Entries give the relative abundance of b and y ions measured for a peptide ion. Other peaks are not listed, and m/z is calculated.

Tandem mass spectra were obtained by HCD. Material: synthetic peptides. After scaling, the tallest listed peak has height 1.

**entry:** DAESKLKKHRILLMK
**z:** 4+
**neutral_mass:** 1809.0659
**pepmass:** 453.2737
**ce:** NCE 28
147.113 / 0.201 = y1
187.071 / 0.201 = b2
278.153 / 0.021 = y2
316.114 / 0.023 = b3
346.892 / 0.021 = y8³⁺
387.257 / 0.017 = y6²⁺
455.786 / 0.096 = y7²⁺
469.983 / 0.035 = y11³⁺
498.994 / 0.558 = y12³⁺
504.321 / 0.042 = y4
511.647 / 0.065 = b13³⁺
519.834 / 0.100 = y8²⁺
542.008 / 1.000 = y13³⁺
555.327 / 0.088 = b14³⁺
565.687 / 0.259 = y14³⁺
583.881 / 0.043 = y9²⁺
640.423 / 0.054 = y10²⁺
710.425 / 0.023 = b12²⁺
766.967 / 0.062 = b13²⁺
$$$$

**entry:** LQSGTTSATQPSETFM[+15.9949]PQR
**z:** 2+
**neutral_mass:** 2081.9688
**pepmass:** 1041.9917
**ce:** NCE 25
175.119 / 0.038 = y1
242.150 / 0.078 = b2
329.182 / 0.015 = b3
386.203 / 0.005 = b4
400.230 / 0.224 = y3
487.251 / 0.013 = b5
547.266 / 0.062 = y4
588.299 / 0.031 = b6
675.331 / 0.023 = b7
694.334 / 0.044 = y5
746.368 / 0.047 = b8
795.382 / 0.086 = y6
798.870 / 0.009 = y14²⁺
847.416 / 0.062 = b9
849.394 / 0.005 = y15²⁺
877.904 / 0.020 = y16²⁺
921.420 / 0.156 = y17²⁺
924.424 / 0.026 = y7
975.474 / 0.221 = b10
985.450 / 0.022 = y18²⁺
1011.456 / 0.034 = y8
1108.509 / 1.000 = y9
1159.559 / 0.008 = b12
1236.568 / 0.172 = y10
1288.602 / 0.020 = b13
1337.615 / 0.214 = y11
1389.649 / 0.009 = b14
1408.653 / 0.110 = y12
1495.685 / 0.113 = y13
1536.718 / 0.010 = b15
1596.732 / 0.065 = y14
1683.753 / 0.035 = b16
1697.780 / 0.014 = y15
1754.801 / 0.018 = y16
1841.833 / 0.048 = y17
1908.864 / 0.004 = b18
$$$$

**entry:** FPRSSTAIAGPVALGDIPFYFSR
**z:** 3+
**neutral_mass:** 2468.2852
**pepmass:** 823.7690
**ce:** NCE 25
175.119 / 0.034 = y1
201.118 / 0.027 = b3²⁺
245.128 / 0.025 = b2
262.151 / 0.066 = y2
408.706 / 0.130 = y6²⁺
409.219 / 0.090 = y3
494.764 / 0.076 = b10²⁺
543.291 / 0.099 = b11²⁺
572.283 / 0.074 = y4
592.825 / 0.271 = b12²⁺
628.343 / 0.575 = b13²⁺
643.332 / 0.023 = y11²⁺
684.885 / 0.127 = b14²⁺
713.396 / 0.050 = b15²⁺
719.351 / 0.048 = y5
741.393 / 0.070 = y13²⁺
769.904 / 0.039 = y14²⁺
770.910 / 0.244 = b16²⁺
805.422 / 0.072 = y15²⁺
816.404 / 1.000 = y6
827.452 / 0.069 = b17²⁺
860.462 / 0.065 = b8
929.488 / 0.138 = y7
931.500 / 0.190 = b9
988.521 / 0.299 = b10
1044.515 / 0.190 = y8
1085.574 / 0.038 = b11
1101.536 / 0.621 = y9
1184.642 / 0.073 = b12
1214.620 / 0.180 = y10
1255.679 / 0.111 = b13
1285.658 / 0.115 = y11
1653.896 / 0.048 = b17
$$$$

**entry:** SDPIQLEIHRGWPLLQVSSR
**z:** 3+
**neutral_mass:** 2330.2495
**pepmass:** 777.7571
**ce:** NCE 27
175.119 / 0.023 = y1
203.066 / 0.067 = b2
300.119 / 0.203 = b3
349.183 / 0.011 = y3
413.203 / 0.098 = b4
448.251 / 0.023 = y4
450.269 / 0.106 = y8²⁺
541.262 / 0.079 = b5
543.309 / 0.011 = y9²⁺
576.310 / 0.065 = y5
595.320 / 0.036 = b10²⁺
623.831 / 0.042 = b11²⁺
649.870 / 0.122 = y11²⁺
654.346 / 0.060 = b6
689.394 / 0.079 = y6
716.870 / 0.135 = b12²⁺
718.399 / 0.199 = y12²⁺
765.397 / 0.016 = b13²⁺
774.942 / 0.246 = y13²⁺
783.388 / 0.034 = b7
802.478 / 0.025 = y7
821.939 / 0.032 = b14²⁺
839.463 / 0.456 = y14²⁺
878.481 / 0.039 = b15²⁺
896.005 / 0.654 = y15²⁺
899.531 / 0.367 = y8
942.510 / 0.019 = b16²⁺
960.034 / 1.000 = y16²⁺
1016.576 / 0.208 = y17²⁺
1033.531 / 0.015 = b9
1065.103 / 0.322 = y18²⁺
1085.610 / 0.019 = y9
1142.632 / 0.047 = y10
1432.733 / 0.025 = b12
$$$$

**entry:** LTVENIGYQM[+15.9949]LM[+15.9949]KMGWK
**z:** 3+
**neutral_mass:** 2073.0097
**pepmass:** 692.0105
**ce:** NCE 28
147.113 / 0.085 = y1
215.139 / 0.404 = b2
390.214 / 0.033 = y3
443.250 / 0.018 = b4
557.293 / 0.306 = b5
674.317 / 0.079 = y10²⁺
702.827 / 0.466 = y11²⁺
759.369 / 0.182 = y12²⁺
816.391 / 0.391 = y13²⁺
880.912 / 0.703 = y14²⁺
909.469 / 0.034 = y7
930.446 / 1.000 = y15²⁺
980.970 / 0.418 = y16²⁺
1404.647 / 0.033 = y11
$$$$

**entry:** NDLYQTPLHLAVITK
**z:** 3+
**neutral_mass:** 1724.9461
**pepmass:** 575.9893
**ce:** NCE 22
147.113 / 0.016 = y1
230.077 / 0.340 = b2
248.160 / 0.012 = y2
343.161 / 0.302 = b3
361.245 / 0.007 = y3
391.250 / 0.010 = y7²⁺
460.313 / 0.006 = y4
496.319 / 0.088 = y9²⁺
506.225 / 0.042 = b4
531.350 / 0.007 = y5
546.842 / 0.206 = y10²⁺
610.872 / 0.329 = y11²⁺
644.434 / 0.012 = y6
692.403 / 1.000 = y12²⁺
735.331 / 0.008 = b6
748.945 / 0.715 = y13²⁺
781.493 / 0.007 = y7
806.459 / 0.136 = y14²⁺
991.630 / 0.052 = y9
1092.678 / 0.023 = y10
$$$$

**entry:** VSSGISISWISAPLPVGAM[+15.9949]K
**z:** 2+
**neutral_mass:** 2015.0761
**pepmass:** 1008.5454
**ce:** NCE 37
147.113 / 0.031 = y1
187.108 / 0.123 = b2
294.148 / 0.137 = y2
331.161 / 0.086 = b4
365.185 / 0.065 = y3
422.207 / 0.339 = y4
444.245 / 0.059 = b5
521.275 / 0.057 = y5
531.277 / 0.073 = b6
618.328 / 1.000 = y6
644.361 / 0.019 = b7
731.393 / 0.024 = b8
731.412 / 0.024 = y7
828.465 / 0.347 = y8
899.502 / 0.124 = y9
986.534 / 0.189 = y10
1099.618 / 0.079 = y11
1285.679 / 0.022 = b13
1285.697 / 0.022 = y12
1372.729 / 0.070 = y13
$$$$

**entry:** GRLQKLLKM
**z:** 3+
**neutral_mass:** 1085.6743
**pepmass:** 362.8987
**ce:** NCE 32
150.058 / 1.000 = y1
214.130 / 0.910 = b2
278.153 / 0.720 = y2
327.214 / 0.567 = b3
348.729 / 0.451 = b6²⁺
391.237 / 0.258 = y3
455.272 / 0.625 = b4
583.367 / 0.775 = b5
696.452 / 0.264 = b6
$$$$